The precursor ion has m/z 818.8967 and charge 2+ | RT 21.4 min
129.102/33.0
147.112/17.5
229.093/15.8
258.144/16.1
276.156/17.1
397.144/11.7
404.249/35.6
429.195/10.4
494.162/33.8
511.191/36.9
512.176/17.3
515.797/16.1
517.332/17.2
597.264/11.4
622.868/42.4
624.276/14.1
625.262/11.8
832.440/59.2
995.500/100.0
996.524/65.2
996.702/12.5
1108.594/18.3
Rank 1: EGGGNNLYGEELKEK
How sure: firm
Other possibilities: -
Modified residues: none
Chemical formula: C69H109N19O27
Precursor error: +2.9 ppm
Backbone bonds with an ion: 7 of 14
Peak assignments: 995.500 is y8, 832.440 is y7, 511.191 is b6-H2O, 404.249 is y3, 129.102 is y1-H2O, 1108.594 is y9, 147.112 is y1, 512.176 is b6-NH3, 517.332 is y4, 276.156 is y2, 258.144 is y2-H2O, 229.093 is internal NN, 624.276 is b7-H2O, 625.262 is b7-NH3, 397.144 is b5-H2O, 429.195 is internal GEEL

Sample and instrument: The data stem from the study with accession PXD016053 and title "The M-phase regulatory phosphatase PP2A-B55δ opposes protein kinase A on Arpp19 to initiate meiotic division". Species sampled: Xenopus laevis. The sample was digested using trypsin. Instrument = Q Exactive Plus.